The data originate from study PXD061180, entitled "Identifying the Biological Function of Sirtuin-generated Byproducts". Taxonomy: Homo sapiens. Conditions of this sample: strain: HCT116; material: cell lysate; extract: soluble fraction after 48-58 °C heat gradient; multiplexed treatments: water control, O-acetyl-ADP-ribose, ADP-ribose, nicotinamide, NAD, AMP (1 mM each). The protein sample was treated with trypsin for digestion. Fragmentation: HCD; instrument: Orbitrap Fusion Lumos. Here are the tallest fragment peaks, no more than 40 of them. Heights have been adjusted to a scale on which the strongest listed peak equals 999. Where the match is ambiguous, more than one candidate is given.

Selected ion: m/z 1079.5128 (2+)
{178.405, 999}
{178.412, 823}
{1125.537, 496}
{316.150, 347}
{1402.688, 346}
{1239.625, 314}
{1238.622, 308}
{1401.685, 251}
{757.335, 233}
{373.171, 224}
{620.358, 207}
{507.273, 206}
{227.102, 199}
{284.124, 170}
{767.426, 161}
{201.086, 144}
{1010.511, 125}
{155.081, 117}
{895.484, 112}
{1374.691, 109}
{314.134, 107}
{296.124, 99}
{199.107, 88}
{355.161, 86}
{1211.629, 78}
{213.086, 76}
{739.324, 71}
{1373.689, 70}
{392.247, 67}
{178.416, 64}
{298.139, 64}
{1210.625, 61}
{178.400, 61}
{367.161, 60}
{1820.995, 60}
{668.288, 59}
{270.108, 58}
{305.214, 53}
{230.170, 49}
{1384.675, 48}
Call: [TMTpro]-SDLFQDDLYPDTAGPEA (almost certain, 99%)
Modifications: a TMTpro tag on the N-terminus
Error: +1.7 ppm
Explained intensity: 69%
Backbone bonds with an ion: 11 of 16
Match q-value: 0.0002
Specificity: one end was not made by the enzyme
Peak identities:
m/z 155.081: internal GP
m/z 199.107: internal PE-CO
m/z 201.086: y2-H2O+
m/z 213.086: internal PD
m/z 227.102: internal PE
m/z 284.124: internal GPE
m/z 296.124: internal PDT-H2O
m/z 298.139: y3-H2O+
m/z 305.214: whole tag
m/z 314.134: internal PDT
m/z 316.150: y3+
m/z 355.161: y4-H2O+
m/z 373.171: y4+
m/z 392.247: b1+
m/z 507.273: b2+
m/z 620.358: b3+
m/z 739.324: y8-H2O+
m/z 757.335: y8+
m/z 767.426: b4+
m/z 895.484: b5+
m/z 1010.511: b6+
m/z 1125.537: b7+
m/z 1210.625: a8+
m/z 1211.629: a8+ isotope
m/z 1238.622: b8+
m/z 1239.625: b8+ isotope
m/z 1373.689: a9+
m/z 1374.691: a9+ isotope
m/z 1401.685: b9+
m/z 1402.688: b9+ isotope